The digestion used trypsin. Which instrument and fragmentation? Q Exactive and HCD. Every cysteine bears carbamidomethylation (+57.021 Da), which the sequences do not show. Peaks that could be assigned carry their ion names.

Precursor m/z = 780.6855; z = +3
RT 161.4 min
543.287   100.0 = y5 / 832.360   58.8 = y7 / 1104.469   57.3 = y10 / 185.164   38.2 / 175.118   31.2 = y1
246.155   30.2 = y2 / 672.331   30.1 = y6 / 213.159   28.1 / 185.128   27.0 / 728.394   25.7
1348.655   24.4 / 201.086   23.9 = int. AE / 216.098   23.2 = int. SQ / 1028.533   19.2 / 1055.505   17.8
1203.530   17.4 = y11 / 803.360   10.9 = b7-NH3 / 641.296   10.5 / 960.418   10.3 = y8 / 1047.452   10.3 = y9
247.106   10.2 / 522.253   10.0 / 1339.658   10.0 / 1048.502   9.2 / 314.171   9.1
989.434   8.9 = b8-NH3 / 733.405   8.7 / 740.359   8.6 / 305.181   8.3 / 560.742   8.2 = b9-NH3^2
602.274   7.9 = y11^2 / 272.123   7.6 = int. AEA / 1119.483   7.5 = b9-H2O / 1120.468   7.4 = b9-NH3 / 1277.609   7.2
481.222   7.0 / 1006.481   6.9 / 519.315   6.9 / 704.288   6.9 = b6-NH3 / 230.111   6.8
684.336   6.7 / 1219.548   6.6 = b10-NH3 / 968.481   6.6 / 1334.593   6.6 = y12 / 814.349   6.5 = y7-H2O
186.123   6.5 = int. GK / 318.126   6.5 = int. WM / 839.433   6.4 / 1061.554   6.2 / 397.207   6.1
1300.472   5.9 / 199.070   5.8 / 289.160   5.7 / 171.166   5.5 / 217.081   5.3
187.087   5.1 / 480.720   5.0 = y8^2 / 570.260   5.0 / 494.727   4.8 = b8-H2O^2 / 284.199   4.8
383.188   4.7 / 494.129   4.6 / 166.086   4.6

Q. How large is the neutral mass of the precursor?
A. 2339.035 Da, calculated as (m/z − 1.00728) × 3.

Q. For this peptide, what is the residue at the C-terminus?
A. It is arginine (R).

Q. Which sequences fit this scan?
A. QYDGKEVWMVGSQCEPAEAR
Posterior probability: 0.99